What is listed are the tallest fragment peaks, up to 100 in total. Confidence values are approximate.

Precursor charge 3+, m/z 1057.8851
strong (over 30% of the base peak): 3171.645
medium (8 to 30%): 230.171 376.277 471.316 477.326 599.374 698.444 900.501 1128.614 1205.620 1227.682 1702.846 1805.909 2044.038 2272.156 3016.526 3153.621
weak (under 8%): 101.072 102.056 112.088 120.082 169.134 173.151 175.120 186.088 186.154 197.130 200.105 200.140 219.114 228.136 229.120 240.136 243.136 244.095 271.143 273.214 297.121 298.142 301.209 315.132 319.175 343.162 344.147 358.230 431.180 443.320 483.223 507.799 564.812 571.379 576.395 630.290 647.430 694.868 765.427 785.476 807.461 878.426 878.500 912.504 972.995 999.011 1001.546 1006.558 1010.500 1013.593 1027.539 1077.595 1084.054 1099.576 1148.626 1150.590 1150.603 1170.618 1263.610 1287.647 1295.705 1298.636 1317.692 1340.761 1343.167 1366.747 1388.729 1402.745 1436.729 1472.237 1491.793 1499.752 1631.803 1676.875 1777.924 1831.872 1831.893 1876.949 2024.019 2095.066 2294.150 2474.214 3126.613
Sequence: (tmt)-AGLQVSDLDVIEANEAFAAQAC(cam)AVTK(tmt) + a sodium ion in place of a proton (+21.982 Da) (site open)
Conf.: highly likely, 90%
Alternatives: none found
Organism: Cupriavidus necator; Measured neutral mass: 3170.633 Da
Peak identities: immonium Q = 101.072 | immonium E = 102.056 | immonium F = 120.082 | int. AN = 186.088 | int. AQ = 200.105 | int. QV-CO = 200.140 | int. AF = 219.114 | int. QV = 228.136 | int. DL = 229.120 | tag ion = 230.171 | int. IE = 243.136 | int. AAQ = 271.143 | a1 = 273.214 | int. EAN-H2O = 297.121 | b1 = 301.209 | int. EAN = 315.132 | int. DLD = 344.147 | b2 = 358.230 | y1 = 376.277 | int. SDLD = 431.180 | a3 = 443.320 | b3 = 471.316 | y2 = 477.326 | a4 = 571.379 | y3 = 576.395 | b4 = 599.374 | y4 = 647.430 | b5 = 698.444 | b6 = 785.476 | y5 = 807.461 | y6 = 878.500 | b7 = 900.501 | y16²⁺ = 972.995 | y7 = 1006.558 | b8 = 1013.593 | y8 = 1077.595 | b9 = 1128.614 | y9 = 1148.626 | b10 = 1227.682 | y10 = 1295.705 | b11 = 1340.761 | y11 = 1366.747 | y12-H2O = 1499.752 | y13 = 1631.803 | y14 = 1702.846 | a15 = 1777.924 | b15 = 1805.909 | y15 = 1831.893 | b16 = 1876.949 | b17 = 2024.019 | y17 = 2044.038 | b18 = 2095.066 | y19 = 2272.156 | b20 = 2294.150 | y21 = 2474.214 | p = 3171.645

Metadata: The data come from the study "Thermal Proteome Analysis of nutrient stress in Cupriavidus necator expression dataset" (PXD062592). Source organism: Cupriavidus necator H16. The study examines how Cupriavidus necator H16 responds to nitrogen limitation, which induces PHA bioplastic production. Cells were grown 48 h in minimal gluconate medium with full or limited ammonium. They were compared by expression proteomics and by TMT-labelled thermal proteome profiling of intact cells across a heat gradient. Cleaved with trypsin. Measured on Q Exactive. Fragment peaks have been charge-reduced to 1+ wherever their charge could be determined.